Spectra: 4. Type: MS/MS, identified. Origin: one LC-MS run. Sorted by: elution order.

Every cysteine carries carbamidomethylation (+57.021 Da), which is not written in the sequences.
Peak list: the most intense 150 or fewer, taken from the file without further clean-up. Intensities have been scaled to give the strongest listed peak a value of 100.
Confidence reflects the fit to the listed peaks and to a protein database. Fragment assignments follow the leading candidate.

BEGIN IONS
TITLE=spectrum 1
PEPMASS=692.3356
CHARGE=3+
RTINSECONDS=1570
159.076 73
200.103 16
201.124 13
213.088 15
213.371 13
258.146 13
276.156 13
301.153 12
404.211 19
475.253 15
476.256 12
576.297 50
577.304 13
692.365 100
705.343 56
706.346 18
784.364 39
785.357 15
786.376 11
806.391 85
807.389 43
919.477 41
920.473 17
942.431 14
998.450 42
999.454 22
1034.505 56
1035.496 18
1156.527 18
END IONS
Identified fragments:
276.156  y_2 +EK
404.211  y_3 +Q
475.253  y_4 +A
576.297  y_5 +T
705.343  y_6 +E
806.391  y_7 +T
919.477  y_8 +L
1034.505  y_9 +D
159.076  b_2 +AS
942.431  b_9
1156.527  b_11 +VD
258.146  y_2-H2O
200.103  internal AQ
213.088  internal PD
301.153  internal TAQ
577.304  y_5 M+1
706.346  y_6 M+1
807.389  y_7 M+1
920.473  y_8 M+1
Putative IDs:
#1 ASPDDRTAQVDLTETAQEK 0.99
Stretches of unproven order: A1-S2, P3-Q9, E18-K19

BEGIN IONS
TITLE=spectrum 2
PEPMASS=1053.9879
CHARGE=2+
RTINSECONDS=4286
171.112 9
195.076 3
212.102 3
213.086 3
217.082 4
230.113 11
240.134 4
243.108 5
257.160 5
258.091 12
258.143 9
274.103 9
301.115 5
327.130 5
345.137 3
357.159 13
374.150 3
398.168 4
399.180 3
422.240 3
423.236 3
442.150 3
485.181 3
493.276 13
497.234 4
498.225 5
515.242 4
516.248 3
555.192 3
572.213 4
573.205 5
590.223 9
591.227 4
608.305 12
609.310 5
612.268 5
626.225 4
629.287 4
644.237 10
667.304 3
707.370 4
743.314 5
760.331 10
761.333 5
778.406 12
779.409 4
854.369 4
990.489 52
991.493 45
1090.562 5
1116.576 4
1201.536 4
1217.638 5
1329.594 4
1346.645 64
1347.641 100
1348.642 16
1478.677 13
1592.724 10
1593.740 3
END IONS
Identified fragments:
422.240  y_3 +FQK
493.276  y_4 +A
608.305  y_5 +D
707.370  y_6 +V
778.406  y_7 +A
990.489  y_9 +PD
1346.645  y_12 +PCV
171.112  b_2 +AV
258.143  b_3 +S
515.242  b_6 +EGA
629.287  b_7 +N
760.331  b_8 +M
257.160  y_2-H2O
1329.594  y_12-NH3
240.134  b_3-H2O
497.234  b_6-H2O
612.268  b_7-NH3
743.314  b_8-NH3
213.086  internal PD
217.082  internal SE
243.108  internal GAN
258.091  internal PC
274.103  internal SEG
345.137  internal SEGA
357.159  internal PCV
374.150  internal GANM
516.248  b_6 M+1
609.310  y_5 M+1
761.333  b_8 M+1
779.409  y_7 M+1
991.493  y_9 M+1
1347.641  y_12 M+1
1348.642  y_12 M+2
Putative IDs:
#1 AVSEGANMPCVPDAVDAFQK picked at isotope +1 0.99
Stretches of unproven order: A1-V2, E4-A6, P9-V11, P12-D13, F18-K20

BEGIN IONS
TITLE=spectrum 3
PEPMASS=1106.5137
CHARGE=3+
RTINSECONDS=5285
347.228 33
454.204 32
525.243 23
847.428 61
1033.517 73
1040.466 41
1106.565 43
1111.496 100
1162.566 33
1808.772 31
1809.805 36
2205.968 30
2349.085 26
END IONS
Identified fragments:
347.228  y_3 +TVK
847.428  y_7
1033.517  y_8 +W
1162.566  y_9 +E
1808.772  y_14
2205.968  y_18
454.204  b_5
525.243  b_6 +A
1040.466  b_12
1111.496  b_13 +A
Putative IDs:
#1 SHTGAAQGGMAAALANVEEDSWEWHTFDTVK picked at isotope +1 0.85
Protein match: Succinate dehydrogenase flavoprotein subunit (sdhA, A0A4Y4B7Z2) | Stretches of unproven order: S1-A5, Q7-A12, L14-V17, E18-W22, H25-D28, T29-K31

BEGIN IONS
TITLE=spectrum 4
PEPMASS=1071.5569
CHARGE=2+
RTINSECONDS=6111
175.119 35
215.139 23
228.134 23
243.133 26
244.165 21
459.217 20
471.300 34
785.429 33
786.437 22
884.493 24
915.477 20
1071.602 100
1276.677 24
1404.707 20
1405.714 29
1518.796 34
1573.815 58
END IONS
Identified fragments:
175.119  y_1 +R
471.300  y_4 +PAK
785.429  y_7 +GQE
884.493  y_8 +V
1404.707  y_12
243.133  b_2 +EI
215.139  a_2
786.437  y_7 M+1
1405.714  y_12 M+1
Putative IDs:
#1 EIFSFLEEYVVGQEPAKR picked at isotope +1 0.90
Protein match: ATP-dependent Clp protease ATP-binding subunit ClpX (clpX, A0A147FBJ6) | Stretches of unproven order: E1-I2, F3-L6, E7-V10, G12-E14, P15-K17

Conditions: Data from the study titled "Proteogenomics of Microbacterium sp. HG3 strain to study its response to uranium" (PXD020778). The origin of the sample is Microbacterium sp. Sample conditions: strain: HG3. Proteolysis was carried out with trypsin. Mass spectrometer: Q Exactive HF.